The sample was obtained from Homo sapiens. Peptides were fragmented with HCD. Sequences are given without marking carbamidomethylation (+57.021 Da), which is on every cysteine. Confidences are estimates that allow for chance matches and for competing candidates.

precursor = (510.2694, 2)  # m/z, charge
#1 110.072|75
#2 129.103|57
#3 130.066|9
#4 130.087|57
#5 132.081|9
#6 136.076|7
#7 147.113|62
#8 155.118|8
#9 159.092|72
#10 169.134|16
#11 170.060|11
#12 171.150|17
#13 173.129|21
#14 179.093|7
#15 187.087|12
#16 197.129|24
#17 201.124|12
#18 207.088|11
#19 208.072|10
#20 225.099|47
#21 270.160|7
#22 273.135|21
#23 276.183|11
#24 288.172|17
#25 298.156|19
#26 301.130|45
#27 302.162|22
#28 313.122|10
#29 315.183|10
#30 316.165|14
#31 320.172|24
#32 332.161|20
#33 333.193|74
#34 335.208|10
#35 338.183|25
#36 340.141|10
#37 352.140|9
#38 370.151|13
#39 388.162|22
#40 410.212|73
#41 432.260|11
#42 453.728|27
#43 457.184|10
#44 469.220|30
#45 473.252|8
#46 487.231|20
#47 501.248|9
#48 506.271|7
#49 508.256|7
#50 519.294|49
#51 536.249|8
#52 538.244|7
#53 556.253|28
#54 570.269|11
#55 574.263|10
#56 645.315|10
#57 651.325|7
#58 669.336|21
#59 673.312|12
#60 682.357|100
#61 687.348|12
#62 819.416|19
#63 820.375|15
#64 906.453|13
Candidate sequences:
1. LSHYSVWK - 99%
Chemical formula: C49H70N12O12 | Calculated monoisotopic mass: 1018.5236 Da | Precursor error: +0.6 ppm | Intensity explained: 72% | From protein: Procollagen galactosyltransferase 2 (COLGALT2, Q8IYK4) | Residues: 415-422 | Taxon: Homo sapiens | Observed mass: 1018.524 Da | Order not fixed by the main ion series: none
Explained peaks:
#1 110.072|75 <H immonium>
#2 129.103|57 <y1-H2O+>
#3 130.066|9 <?>
#4 130.087|57 <y1-NH3+>
#5 132.081|9 <?>
#6 136.076|7 <Y immonium>
#7 147.113|62 <y1+>
#8 155.118|8 <?>
#9 159.092|72 <W immonium>
#10 169.134|16 <?>
#11 170.060|11 <?>
#12 171.150|17 <?>
#13 173.129|21 <a2+>
#14 179.093|7 <?>
#15 187.087|12 <?>
#16 197.129|24 <?>
#17 201.124|12 <b2+>
#18 207.088|11 <int SH-H2O>
#19 208.072|10 <?>
#20 225.099|47 <int SH>
#21 270.160|7 <?>
#22 273.135|21 <int HY-CO>
#23 276.183|11 <?>
#24 288.172|17 <?>
#25 298.156|19 <?>
#26 301.130|45 <int HY>
#27 302.162|22 <?>
#28 313.122|10 <?>
#29 315.183|10 <y2-H2O+>
#30 316.165|14 <y2-NH3+>
#31 320.172|24 <b3-H2O+>
#32 332.161|20 <?>
#33 333.193|74 <y2+>
#34 335.208|10 <?>
#35 338.183|25 <b3+>
#36 340.141|10 <?>
#37 352.140|9 <?>
#38 370.151|13 <int SHY-H2O>
#39 388.162|22 <int SHY>
#40 410.212|73 <y6++>
#41 432.260|11 <y3+>
#42 453.728|27 <y7++>
#43 457.184|10 <?>
#44 469.220|30 <?>
#45 473.252|8 <a4+>
#46 487.231|20 <int HYSV>
#47 501.248|9 <b4+>
#48 506.271|7 <?>
#49 508.256|7 <?>
#50 519.294|49 <y4+>
#51 536.249|8 <int YSVW>
#52 538.244|7 <?>
#53 556.253|28 <?>
#54 570.269|11 <b5-H2O+>
#55 574.263|10 <?>
#56 645.315|10 <?>
#57 651.325|7 <?>
#58 669.336|21 <b6-H2O+>
#59 673.312|12 <?>
#60 682.357|100 <y5+>
#61 687.348|12 <b6+>
#62 819.416|19 <y6+>
#63 820.375|15 <?>
#64 906.453|13 <y7+>